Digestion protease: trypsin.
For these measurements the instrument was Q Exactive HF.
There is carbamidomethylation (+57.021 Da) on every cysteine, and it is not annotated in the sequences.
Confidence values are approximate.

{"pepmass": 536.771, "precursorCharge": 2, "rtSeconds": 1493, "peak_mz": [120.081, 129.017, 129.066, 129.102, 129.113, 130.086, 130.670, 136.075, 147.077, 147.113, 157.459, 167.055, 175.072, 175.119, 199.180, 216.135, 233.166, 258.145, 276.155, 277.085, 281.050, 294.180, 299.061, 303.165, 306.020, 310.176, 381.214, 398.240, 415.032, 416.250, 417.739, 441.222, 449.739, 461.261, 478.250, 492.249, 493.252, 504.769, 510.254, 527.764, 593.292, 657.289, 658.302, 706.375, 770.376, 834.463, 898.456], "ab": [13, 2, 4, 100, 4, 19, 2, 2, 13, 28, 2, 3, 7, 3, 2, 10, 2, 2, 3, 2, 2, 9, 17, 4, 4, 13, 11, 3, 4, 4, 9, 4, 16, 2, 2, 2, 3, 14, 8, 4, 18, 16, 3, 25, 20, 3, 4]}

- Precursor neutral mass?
  First m/z − 1.00728, then × 2: 1071.527 Da.

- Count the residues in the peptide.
  Its length is 9 residues.

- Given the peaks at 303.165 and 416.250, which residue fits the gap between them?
  The step is 113.085; leucine or isoleucine (L/I) has residue mass 113.084 and matches it.

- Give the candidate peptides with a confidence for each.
  1. SSKIM(+15.99)ESFK	almost certain

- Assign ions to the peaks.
  - 120.081: imm(F)
- 129.102: y1-H2O
- 130.086: y1-NH3
- 147.077: a2
- 147.113: y1
- 175.072: b2
- 216.135: internal SK
- 277.085: internal M(+15.99)E
- 294.180: y2
- 303.165: b3
- 381.214: y3
- 398.240: b4-H2O
- 416.250: b4
- 417.739: y7-CH4SO++
- 441.222: y7-NH3++
- 449.739: y7++
- 492.249: y4-H2O
- 493.252: y8++
- 504.769: parent-CH4SO++
- 510.254: y4
- 527.764: parent-H2O++
- 593.292: y5-CH4SO
- 657.289: y5
- 706.375: y6-CH4SO
- 770.376: y6
- 898.456: y7

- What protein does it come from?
  Sodium/potassium-transporting ATPase subunit alpha-1 (ATP1A1, P05023), residues 154 to 162 (shared; other genes: 2).

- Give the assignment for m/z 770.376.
  m/z 770.376 is identified as y6, representing the last 6 residues (IMESFK), charge 1+.

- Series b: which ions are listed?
  b2, b3 and b4.

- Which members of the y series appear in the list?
  y1, y2, y3, y4, y5, y6, y7 and y8.